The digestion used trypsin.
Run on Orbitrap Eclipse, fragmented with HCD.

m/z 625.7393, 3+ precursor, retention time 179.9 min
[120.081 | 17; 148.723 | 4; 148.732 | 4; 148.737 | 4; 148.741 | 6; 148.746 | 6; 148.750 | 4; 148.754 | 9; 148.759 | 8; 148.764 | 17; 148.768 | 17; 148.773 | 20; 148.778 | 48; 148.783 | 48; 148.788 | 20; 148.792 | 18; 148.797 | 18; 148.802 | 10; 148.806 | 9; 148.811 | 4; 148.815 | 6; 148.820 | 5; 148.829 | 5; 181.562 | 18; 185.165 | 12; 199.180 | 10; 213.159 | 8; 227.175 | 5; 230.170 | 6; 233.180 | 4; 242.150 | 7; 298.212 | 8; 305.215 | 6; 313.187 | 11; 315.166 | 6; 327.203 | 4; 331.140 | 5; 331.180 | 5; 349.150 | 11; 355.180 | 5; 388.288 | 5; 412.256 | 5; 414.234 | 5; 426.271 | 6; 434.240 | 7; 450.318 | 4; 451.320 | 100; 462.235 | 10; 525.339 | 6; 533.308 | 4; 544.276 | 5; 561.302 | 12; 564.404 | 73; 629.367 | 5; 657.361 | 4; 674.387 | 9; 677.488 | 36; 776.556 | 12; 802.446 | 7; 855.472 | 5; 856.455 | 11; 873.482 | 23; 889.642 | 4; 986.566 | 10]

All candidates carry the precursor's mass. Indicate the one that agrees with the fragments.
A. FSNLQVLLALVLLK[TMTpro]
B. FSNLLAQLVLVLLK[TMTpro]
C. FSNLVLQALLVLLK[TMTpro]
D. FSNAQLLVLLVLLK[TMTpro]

C fits best.

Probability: 99%
Matched peaks: 451.320 y1, 564.404 y2, 677.488 y3, 776.556 y4, 889.642 y5, 349.150 b3, 462.235 b4, 561.302 b5, 674.387 b6, 802.446 b7, 873.482 b8, 986.566 b9, 331.140 b3-H2O, 544.276 b5-NH3, 657.361 b6-NH3, 855.472 b8-H2O, 856.455 b8-NH3, 434.240 a4, 533.308 a5, 185.165 int(LV-CO), 199.180 int(LL-CO), 213.159 int(LV), 227.175 int(LL), 242.150 int(LQ), 298.212 int(ALL), 313.187 int(LQA), 315.166 int(SNL), 327.203 int(NLV), 412.256 int(VLQA), 414.234 int(SNLV), 426.271 int(LQAL), 120.081 F immonium, 305.215 whole tag